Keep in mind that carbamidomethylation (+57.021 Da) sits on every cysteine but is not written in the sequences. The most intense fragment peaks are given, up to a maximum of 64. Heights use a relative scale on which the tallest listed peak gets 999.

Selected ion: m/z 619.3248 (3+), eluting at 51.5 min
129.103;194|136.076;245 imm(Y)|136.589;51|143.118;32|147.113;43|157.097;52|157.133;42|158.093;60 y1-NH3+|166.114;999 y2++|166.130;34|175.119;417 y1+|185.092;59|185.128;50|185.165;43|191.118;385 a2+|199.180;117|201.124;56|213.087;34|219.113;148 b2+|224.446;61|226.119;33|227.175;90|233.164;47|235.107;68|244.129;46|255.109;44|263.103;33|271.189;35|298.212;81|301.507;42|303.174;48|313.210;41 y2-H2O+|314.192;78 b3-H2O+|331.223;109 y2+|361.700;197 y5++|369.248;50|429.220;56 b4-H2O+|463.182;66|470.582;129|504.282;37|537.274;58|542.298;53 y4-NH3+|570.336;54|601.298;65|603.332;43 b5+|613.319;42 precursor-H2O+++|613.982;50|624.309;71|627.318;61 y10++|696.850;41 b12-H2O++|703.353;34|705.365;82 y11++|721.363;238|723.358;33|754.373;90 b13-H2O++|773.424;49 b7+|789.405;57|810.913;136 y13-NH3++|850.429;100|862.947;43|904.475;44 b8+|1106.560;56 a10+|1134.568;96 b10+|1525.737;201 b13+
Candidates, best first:
  AFLDRLGMTEYLDRR - 99%
PTMs: none
Molecular formula: C81H130N24O24S
Error: +6.2 ppm
Share of listed intensity explained: 60%
Bonds covered: 8 of 14
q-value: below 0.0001
Protein match: ABC transporter ATP-binding protein (OGH68_07805, A0ABY6I341)
Position in protein: 126-140
Taxon: Streptomyces peucetius

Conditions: The sample was prepared from Streptomyces peucetius subsp. caesius. The proteins were cleaved with trypsin. Recorded with HCD fragmentation (instrument: Q Exactive HF).